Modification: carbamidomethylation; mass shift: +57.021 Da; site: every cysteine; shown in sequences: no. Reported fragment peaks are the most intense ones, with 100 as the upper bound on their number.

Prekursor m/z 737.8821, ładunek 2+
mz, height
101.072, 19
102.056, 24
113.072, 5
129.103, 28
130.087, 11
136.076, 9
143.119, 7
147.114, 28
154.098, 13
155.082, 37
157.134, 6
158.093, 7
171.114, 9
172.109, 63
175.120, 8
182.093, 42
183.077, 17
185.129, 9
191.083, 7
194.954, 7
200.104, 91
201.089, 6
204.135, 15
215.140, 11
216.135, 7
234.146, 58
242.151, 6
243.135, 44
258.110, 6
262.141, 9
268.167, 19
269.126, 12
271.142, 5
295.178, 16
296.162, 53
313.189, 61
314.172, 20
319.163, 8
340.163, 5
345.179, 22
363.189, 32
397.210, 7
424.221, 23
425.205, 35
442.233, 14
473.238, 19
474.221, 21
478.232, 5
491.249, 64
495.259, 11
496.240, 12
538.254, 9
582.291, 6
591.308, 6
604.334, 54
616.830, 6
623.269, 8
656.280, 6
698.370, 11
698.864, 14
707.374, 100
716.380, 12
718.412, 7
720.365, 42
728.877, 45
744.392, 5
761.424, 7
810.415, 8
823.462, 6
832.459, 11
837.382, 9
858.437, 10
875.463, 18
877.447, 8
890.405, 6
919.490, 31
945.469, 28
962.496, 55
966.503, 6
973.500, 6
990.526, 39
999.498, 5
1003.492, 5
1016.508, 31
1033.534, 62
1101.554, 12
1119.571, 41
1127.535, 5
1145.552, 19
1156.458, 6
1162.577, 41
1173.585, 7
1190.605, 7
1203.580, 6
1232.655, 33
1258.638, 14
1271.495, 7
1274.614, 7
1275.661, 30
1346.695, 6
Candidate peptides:
1. QALEASNR[+0.9840]IQESK [almost certain]
Formula: C60H103N19O24
Theoretical neutral mass: 1473.7423 Da
Error: +5.0 ppm
Bond coverage: 12 of 12
From protein: Desmoplakin (DSP, P15924)
Protein positions: 1790-1802
Protein's organism: Homo sapiens
Stretches of unproven order: none
Labelled peaks: 101.07 (a1+), 102.06 (E immonium), 129.10 (y1-H2O+), 130.09 (y1-NH3+), 147.11 (y1+), 157.13 (internal AL-CO), 172.11 (a2+), 182.09 (b2-H2O+), 183.08 (b2-NH3+), 185.13 (internal AL), 200.10 (b2+), 201.09 (internal EA), 215.14 (internal LE-CO), 216.14 (y2-H2O+), 234.15 (y2+), 242.15 (internal IQ), 243.14 (internal LE), 258.11 (internal QE), 295.18 (b3-H2O+), 296.16 (b3-NH3+), 313.19 (b3+), 314.17 (internal ALE), 345.18 (y3-H2O+), 363.19 (y3+), 424.22 (b4-H2O+), 425.21 (b4-NH3+), 442.23 (b4+), 473.24 (y4-H2O+), 474.22 (y4-NH3+), 491.25 (y4+), 495.26 (b5-H2O+), 496.24 (b5-NH3+), 582.29 (b6-H2O+), 604.33 (y5+), 728.88 (precursor-H2O++), 744.39 (y6-NH3+), 761.42 (y6+), 858.44 (y7-NH3+), 875.46 (y7+), 945.47 (y8-NH3+), 962.50 (y8+), 966.50 (b9-H2O+), 1016.51 (y9-NH3+), 1033.53 (y9+), 1145.55 (y10-NH3+), 1162.58 (y10+), 1258.64 (y11-NH3+), 1275.66 (y11+), 1346.70 (y12+)

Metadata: Species sampled: Homo sapiens. Sample conditions: material: saliva; clinical group: healthy. Enzymatic digestion was performed using trypsin. Fragmentation mode: HCD.